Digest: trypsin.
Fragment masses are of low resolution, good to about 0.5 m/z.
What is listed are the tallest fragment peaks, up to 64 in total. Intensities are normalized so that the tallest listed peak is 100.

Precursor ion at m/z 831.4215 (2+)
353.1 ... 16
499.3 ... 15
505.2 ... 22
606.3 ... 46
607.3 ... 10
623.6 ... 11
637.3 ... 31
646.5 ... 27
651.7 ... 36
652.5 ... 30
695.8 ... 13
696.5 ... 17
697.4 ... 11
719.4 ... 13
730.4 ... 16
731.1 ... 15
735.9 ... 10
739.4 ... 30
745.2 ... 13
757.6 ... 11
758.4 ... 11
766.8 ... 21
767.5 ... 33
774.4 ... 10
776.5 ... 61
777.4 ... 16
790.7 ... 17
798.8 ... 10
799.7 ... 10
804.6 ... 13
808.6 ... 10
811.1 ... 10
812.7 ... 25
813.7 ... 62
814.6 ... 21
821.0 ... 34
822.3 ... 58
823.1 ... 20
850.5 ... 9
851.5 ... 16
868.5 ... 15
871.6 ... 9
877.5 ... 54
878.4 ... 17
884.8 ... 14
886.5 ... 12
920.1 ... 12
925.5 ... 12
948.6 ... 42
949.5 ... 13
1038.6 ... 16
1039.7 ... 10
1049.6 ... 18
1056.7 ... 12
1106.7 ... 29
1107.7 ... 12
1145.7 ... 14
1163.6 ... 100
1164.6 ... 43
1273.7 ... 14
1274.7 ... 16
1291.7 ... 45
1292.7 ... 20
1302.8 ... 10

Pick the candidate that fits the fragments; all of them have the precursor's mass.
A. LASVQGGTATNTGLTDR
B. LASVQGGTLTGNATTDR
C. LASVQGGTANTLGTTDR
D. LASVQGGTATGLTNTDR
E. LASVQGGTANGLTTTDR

Answer: D, LASVQGGTATGLTNTDR. Tally of matched b and y ions: 13 for A, 10 for B, 11 for C, 17 for D and 11 for E.

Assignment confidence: secure
Identified fragments: 505.2 [y4] | 606.3 [y5 +T] | 719.4 [y6 +L] | 776.5 [y7 +G] | 877.5 [y8 +T] | 948.6 [y9 +A] | 1049.6 [y10 +T] | 1106.7 [y11 +G] | 1163.6 [y12 +G] | 1291.7 [y13 +Q] | 646.5 [y13^2+] | 739.4 [y15^2+ +SV] | 499.3 [b5] | 886.5 [b10] | 1056.7 [b12 +GL] | 758.4 [y7-H2O] | 1273.7 [y13-H2O] | 1274.7 [y13-NH3] | 767.5 [b9-H2O] | 868.5 [b10-H2O] | 925.5 [b11-H2O] | 1038.6 [b12-H2O] | 822.3 [precursor-H2O^2+] | 607.3 [y5 isotope] | 777.4 [y7 isotope] | 878.4 [y8 isotope] | 949.5 [y9 isotope] | 1039.7 [b12-H2O isotope] | 1107.7 [y11 isotope] | 1164.6 [y12 isotope] | 1292.7 [y13 isotope]